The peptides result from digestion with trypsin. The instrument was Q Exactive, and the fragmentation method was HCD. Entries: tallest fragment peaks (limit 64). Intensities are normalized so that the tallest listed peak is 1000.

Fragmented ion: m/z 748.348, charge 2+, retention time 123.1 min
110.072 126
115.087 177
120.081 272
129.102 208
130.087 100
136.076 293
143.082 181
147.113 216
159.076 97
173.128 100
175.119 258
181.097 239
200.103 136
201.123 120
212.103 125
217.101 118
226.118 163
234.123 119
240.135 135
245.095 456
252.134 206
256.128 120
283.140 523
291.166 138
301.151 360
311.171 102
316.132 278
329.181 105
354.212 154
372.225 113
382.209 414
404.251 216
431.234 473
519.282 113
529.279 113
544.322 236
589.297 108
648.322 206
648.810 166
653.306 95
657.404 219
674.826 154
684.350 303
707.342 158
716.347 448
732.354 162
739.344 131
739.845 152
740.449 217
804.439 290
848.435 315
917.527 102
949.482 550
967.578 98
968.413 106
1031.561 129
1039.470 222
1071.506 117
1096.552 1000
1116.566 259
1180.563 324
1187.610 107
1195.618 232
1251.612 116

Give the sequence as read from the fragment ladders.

Neutral mass 1494.681 Da (precursor m/z 748.348, 2+).

y series from the C-terminal end, starting value H2O + H+ (19.018):
y1 175.119: +156.101 = R
y ion 431.234: +256.115 = a mass that would fit Q + Q
y ion 544.322: +113.088 = L/I
y ion 657.404: +113.082 = L/I
y ion 804.439: +147.035 = M(+15.99)
y ion 917.527: +113.088 = L/I
y ion 1031.561: +114.034 = N
y ion 1180.563: +149.002 = C(+45.99)
y ion 1251.612: +71.049 = A
Last y ion to whole peptide (MH+): 244.08 = a gap that may be D + E, or M(+15.99) + P (this step gives no order)

b series read N-terminus first; origin at a proton (1.007):
b2 245.095: +244.088 = a gap that may be D + E, or M(+15.99) + P (this step gives no order)
b3 316.132: +71.037 = A

What the steps support is (244.088 Da)AC[Methylthio]NLM[Oxidation]LL(256.115 Da)R; they leave the rest open. L = Leu or Ile.

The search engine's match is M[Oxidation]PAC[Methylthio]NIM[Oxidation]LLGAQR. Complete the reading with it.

M[Oxidation]P weighs 244.088, for the gap of 244.088.
GAQ weighs 256.117, for the gap of 256.115.
The peptide's calculated mass is 1494.682 Da.

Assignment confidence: firm
What each peak is:
| m/z | ion |
|---|---|
| 175.119 | y1 +R |
| 431.234 | y4 +GAQ |
| 544.322 | y5 +L |
| 657.404 | y6 +L |
| 804.439 | y7 +M[Oxidation] |
| 917.527 | y8 +I |
| 1031.561 | y9 +N |
| 1180.563 | y10 +C[Methylthio] |
| 1251.612 | y11 +A |
| 674.826 | y12++ +P |
| 245.095 | b2 +M[Oxidation]P |
| 316.132 | b3 +A |
| 1116.566 | y10-CH4SO |
| 181.097 | b2-CH4SO |
| 252.134 | b3-CH4SO |
| 217.101 | a2 |
| 716.347 | precursor-CH4SO++ |
| 739.344 | precursor-H2O++ |
| 739.845 | precursor-NH3++ |